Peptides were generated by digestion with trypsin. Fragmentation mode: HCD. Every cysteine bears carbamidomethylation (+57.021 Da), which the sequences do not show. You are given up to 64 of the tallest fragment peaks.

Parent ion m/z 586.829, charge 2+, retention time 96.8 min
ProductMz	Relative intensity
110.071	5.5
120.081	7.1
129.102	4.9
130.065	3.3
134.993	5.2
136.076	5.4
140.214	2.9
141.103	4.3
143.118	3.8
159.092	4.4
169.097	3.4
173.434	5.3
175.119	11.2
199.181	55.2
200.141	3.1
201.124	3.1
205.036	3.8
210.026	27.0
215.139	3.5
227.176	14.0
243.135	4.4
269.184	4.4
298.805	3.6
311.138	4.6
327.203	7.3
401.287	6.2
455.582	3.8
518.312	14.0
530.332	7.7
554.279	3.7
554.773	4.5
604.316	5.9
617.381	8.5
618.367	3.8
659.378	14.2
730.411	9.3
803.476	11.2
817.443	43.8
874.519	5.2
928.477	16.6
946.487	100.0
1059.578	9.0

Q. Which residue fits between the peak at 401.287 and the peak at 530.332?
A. Peak-to-peak difference 129.045; matches glutamate (E), residue mass 129.043.

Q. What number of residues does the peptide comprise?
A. Residues: 10.

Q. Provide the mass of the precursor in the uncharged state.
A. That works out to 1171.643 Da: (m/z − 1.00728) × 2.

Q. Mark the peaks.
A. 175.119 y1+ +R, 401.287 y3+ +LI, 530.332 y4+ +E, 659.378 y5+ +E, 730.411 y6+ +A, 817.443 y7+ +S, 946.487 y8+ +E, 1059.578 y9+ +I, 227.176 b2+ +LI, 928.477 y8-H2O+, 199.181 a2+, 215.139 int(IE-CO), 243.135 int(IE)

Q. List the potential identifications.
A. LIESAEELIR (confidence 99%)